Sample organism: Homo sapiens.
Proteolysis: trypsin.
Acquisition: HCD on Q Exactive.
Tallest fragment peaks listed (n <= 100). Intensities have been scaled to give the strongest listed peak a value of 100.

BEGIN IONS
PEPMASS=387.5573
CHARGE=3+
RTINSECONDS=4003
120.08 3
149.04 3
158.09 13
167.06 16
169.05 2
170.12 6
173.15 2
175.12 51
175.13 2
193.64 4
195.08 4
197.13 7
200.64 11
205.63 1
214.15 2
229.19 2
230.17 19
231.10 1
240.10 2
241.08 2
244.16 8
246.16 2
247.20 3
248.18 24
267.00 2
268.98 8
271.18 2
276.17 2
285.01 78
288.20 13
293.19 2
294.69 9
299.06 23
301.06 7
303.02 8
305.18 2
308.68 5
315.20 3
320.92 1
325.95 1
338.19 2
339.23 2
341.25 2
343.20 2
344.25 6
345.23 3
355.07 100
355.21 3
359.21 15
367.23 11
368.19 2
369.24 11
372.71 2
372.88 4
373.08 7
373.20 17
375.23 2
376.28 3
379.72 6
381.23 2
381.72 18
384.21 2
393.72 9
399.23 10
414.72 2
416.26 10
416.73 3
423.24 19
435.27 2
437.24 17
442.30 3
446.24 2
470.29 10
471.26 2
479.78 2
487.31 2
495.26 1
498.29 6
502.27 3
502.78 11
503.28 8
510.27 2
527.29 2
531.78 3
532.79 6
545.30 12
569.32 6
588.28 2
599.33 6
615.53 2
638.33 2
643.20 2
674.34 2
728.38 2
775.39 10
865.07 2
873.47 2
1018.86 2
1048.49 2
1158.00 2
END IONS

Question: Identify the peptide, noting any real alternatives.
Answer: [TMT6plex]-RTEEQLR 99%

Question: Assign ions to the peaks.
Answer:
- y(1) +R, 175.12
- y(2) +L, 288.20
- y(3) +Q, 416.26
- y(4) +E, 545.30
- y(5) +E, 674.34
- y(6) +T, 775.39
- b(1)^2 +[TMT6plex]-R, 193.64
- b(2)^2 +T, 244.16
- b(3)^2 +E, 308.68
- b(4)^2 +E, 373.20
- b(5) +Q, 873.47
- b(5)^2, 437.24
- y(1)-NH3, 158.09
- y(2)-NH3, 271.18
- y(3)-NH3, 399.23
- y(4)-H2O, 527.29
- b(2)-NH3, 470.29
- b(3)-NH3, 599.33
- b(4)-NH3, 728.38
- whole tag, 230.17

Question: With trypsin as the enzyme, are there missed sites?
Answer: 1, C-terminal to R1.

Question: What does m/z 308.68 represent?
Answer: The ion b(3)^2 accounts for m/z 308.68: the first 3 residues (RTE), charge 2+.

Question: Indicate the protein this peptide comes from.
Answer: Tumor necrosis factor alpha-induced protein 3 (TNFAIP3, P21580), residues 691 to 697.